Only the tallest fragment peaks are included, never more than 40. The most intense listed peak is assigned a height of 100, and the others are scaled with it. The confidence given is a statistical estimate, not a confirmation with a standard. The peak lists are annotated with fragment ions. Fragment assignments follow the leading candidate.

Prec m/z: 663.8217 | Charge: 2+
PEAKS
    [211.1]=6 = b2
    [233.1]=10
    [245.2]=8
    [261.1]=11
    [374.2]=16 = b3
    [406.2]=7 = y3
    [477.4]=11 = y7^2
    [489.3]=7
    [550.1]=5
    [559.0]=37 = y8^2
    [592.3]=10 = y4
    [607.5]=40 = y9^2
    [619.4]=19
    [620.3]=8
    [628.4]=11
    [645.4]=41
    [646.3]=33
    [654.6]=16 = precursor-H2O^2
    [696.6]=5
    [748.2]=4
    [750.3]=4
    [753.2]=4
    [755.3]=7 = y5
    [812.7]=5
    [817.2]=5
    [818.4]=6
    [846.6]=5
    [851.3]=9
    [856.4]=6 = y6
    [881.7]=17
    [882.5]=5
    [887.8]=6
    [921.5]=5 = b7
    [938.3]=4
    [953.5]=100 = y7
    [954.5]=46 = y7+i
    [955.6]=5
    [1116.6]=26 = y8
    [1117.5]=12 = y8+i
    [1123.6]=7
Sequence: LPYPTYWSD[+57.0215]K
Match confidence: 65%
Alternative assignments: LPYPTYWSDK[+57.0215], probability 5%; none of these, probability 30%
The site of the modification is ambiguous.

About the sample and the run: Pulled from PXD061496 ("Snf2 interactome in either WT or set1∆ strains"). Organism: Saccharomyces cerevisiae. Experimental condition: material: Snf2-GFP affinity purification; extract: GFP nanobody pull-down, in-gel trypsin digest. The digest was prepared with trypsin. Measured on Orbitrap Fusion. Fragment masses are of low resolution, good to about 0.5 m/z.